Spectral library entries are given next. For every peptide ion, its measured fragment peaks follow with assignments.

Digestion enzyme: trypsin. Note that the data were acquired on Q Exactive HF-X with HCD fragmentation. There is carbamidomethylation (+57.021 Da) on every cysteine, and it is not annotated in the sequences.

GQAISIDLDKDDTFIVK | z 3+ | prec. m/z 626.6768
120.083	17	imm F
129.068	21	?
129.104	20	y1-H2O
130.088	10	y1-NH3
136.077	4	?
141.068	12	?
147.115	25	y1
152.036	15	?
157.136	14	AI-CO internal
158.094	4	a2
159.115	5	?
169.063	52	b2-NH3
173.131	14	IS-CO internal
185.131	9	AI internal
186.090	100	b2
187.111	8	?
201.126	42	IS internal
212.106	6	?
228.174	4	y2-H2O
229.121	10	ID internal
240.101	9	b3-NH3
246.185	24	y2
254.154	6	AIS-H2O internal
257.128	43	b3
272.164	8	AIS internal
286.143	7	?
316.155	12	SID internal
325.192	9	?
342.217	4	?
359.270	6	y3
363.193	4	?
383.236	8	?
395.732	3	?
429.242	5	ISID internal
483.276	4	y8^2+
597.333	8	y10^2+
601.667	3	?
607.388	8	y5
608.164	22	?
609.322	4	?
615.328	4	?
654.847	15	y11^2+
711.389	15	y12^2+
722.427	3	?
754.906	59	y13^2+
790.458	9	?
811.450	28	y14^2+
837.448	10	y7
846.969	51	y15^2+
867.457	8	?
902.475	6	?
965.547	8	y8
966.538	5	?
1023.549	13	?
1063.509	4	?
1066.575	4	?
1080.570	11	y9
1150.538	4	?
1193.660	6	y10
1263.629	6	?
1264.618	3	?
1308.687	11	y11
1334.666	4	?
1508.805	3	y13
Assignment confidence: firm, 99%

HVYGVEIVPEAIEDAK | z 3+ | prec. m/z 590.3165
102.057	11	imm E
110.073	15	imm H
120.083	69	?
129.104	19	y1-H2O
130.088	6	y1-NH3
136.078	6	imm Y
143.120	6	?
147.115	14	y1
159.094	12	?
169.136	6	VP-CO internal
175.122	10	?
185.168	11	IV-CO internal
187.147	26	?
189.090	6	?
197.131	11	VP internal
199.111	12	PE-CO internal
200.142	6	y2-H2O
201.126	6	y2-NH3
209.143	8	a2
213.163	6	IV internal
215.142	19	?
217.081	13	?
217.102	6	?
218.153	25	y2
227.105	16	PE internal
235.110	21	?
237.138	18	b2
263.106	37	?
298.144	18	PEA internal
300.931	7	?
333.183	6	y3
346.144	15	?
364.155	20	?
405.738	20	?
411.233	7	PEAI internal
431.235	7	?
436.728	57	y8^2+
454.265	32	?
457.227	8	b4
461.253	12	?
462.225	11	y4
497.783	10	b9^2+
556.296	20	b5
574.339	26	?
575.313	7	y5
619.336	9	?
646.349	24	y6
647.845	66	?
655.300	19	PEAIED internal
673.409	18	?
685.339	95	b6
704.390	18	?
754.913	13	?
770.434	11	a7
775.394	14	y7
798.425	64	b7
810.469	9	?
812.424	7	?
849.465	8	?
872.448	100	y8
897.496	12	b8
907.523	42	?
971.536	7	?
994.555	15	b9
Assignment confidence: firm, 99%